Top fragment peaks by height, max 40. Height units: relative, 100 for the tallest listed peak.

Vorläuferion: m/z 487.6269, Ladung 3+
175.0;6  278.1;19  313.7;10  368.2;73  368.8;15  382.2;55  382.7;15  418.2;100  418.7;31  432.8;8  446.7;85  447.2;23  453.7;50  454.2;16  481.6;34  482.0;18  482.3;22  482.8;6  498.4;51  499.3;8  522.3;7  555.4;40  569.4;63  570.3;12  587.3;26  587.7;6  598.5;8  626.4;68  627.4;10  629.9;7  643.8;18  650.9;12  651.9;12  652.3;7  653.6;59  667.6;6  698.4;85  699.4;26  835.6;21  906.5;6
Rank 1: (+304.21)-LHAHEAPLLR [99%]
Molecular formula: C60[13C]7H110N18[15N]2O16
Mass error: +0.3 ppm
Protein: Uncharacterized protein (KY5_6407c, A0A291QJ05)
Species: Streptomyces formicae
Stretches of unproven order: L1-H2, P7-L8
Assigned peaks:
y1: 175.0
b2++: 278.1
b3++: 313.7
b4++: 382.2
y7++: 418.7
b5++: 446.7
y8++: 453.7
precursor-H2O+++: 481.6
b6++: 482.3
y4: 498.4
y4 13C: 499.3
b2: 555.4
y5: 569.4
y5 13C: 570.3
b8++: 587.3
a3: 598.5
b3: 626.4
b3 13C: 627.4
b9++: 643.8
y6: 698.4
y6 13C: 699.4
y7: 835.6
y8: 906.5

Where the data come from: Sample source (organism): Streptomyces formicae. Sample conditions: material: whole-cell biomass; medium: SFM agar; time: 5 days growth. The peptides come from proteins digested with trypsin. Mass spectrometer: Orbitrap Eclipse. Fragmentation method: CID. Expect fragment mass errors of up to 0.5 m/z.